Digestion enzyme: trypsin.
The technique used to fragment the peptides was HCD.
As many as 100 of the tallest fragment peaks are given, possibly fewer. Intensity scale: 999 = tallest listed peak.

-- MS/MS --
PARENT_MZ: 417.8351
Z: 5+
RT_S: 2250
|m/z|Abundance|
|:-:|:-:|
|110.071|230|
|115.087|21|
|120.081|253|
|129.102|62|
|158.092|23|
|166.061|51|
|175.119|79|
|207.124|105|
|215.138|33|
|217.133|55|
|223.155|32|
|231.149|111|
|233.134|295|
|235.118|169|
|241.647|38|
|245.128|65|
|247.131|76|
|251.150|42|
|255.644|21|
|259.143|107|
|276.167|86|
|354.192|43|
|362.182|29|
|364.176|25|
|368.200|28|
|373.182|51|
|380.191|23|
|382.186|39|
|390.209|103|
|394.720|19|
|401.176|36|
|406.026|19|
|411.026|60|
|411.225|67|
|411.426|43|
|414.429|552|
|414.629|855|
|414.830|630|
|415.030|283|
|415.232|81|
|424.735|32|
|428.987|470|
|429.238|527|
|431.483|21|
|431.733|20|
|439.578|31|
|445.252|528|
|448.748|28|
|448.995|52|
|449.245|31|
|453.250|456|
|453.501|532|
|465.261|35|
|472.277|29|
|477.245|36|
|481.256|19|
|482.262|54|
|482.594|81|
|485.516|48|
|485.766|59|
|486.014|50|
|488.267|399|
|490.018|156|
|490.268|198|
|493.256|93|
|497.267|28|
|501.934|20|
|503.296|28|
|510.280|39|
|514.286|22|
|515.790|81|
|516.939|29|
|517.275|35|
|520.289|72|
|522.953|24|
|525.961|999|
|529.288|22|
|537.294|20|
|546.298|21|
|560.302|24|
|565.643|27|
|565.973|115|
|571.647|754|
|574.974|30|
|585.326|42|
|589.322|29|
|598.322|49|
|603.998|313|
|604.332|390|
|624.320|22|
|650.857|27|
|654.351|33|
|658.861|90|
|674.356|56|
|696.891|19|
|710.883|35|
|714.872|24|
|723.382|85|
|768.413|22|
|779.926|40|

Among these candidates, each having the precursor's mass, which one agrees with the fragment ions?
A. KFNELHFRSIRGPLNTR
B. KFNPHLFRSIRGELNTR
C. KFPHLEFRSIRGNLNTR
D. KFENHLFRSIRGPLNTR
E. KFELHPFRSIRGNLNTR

Candidate C. Per candidate, the matched b and y ions number 5 for A, 6 for B, 14 for C, 5 for D and 10 for E.

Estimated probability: 99%
Fragment assignments: imm H = 110.071 | imm F = 120.081 | y1-NH3 = 158.092 | y1 = 175.119 | internal PH-CO = 207.124 | internal FP-CO = 217.133 | internal HL-CO = 223.155 | internal PH = 235.118 | internal FP = 245.128 | b4-NH3++ = 247.131 | internal HL = 251.150 | b4++ = 255.644 | b2-NH3 = 259.143 | b2 = 276.167 | internal HLE-H2O = 362.182 | y3-NH3 = 373.182 | internal HLE = 380.191 | internal FPH = 382.186 | y3 = 390.209 | precursor-NH3^5 = 414.429 | precursor-NH3^5 M+1 = 414.629 | precursor-NH3^5 M+2 = 414.830 | precursor-NH3^5 M+3 = 415.030 | y11+++ = 445.252 | y8++ = 472.277 | internal PHLE = 477.245 | y12+++ = 488.267 | b4-NH3 = 493.256 | y4 = 503.296 | b4 = 510.280 | y9++ = 515.790 | y13+++ = 525.961 | y14+++ = 571.647 | y10-NH3++ = 585.326 | b15+++ = 603.998 | b15+++ M+1 = 604.332 | y11-NH3++ = 658.861 | y6 = 674.356 | y12-NH3++ = 723.382 | y13-NH3++ = 779.926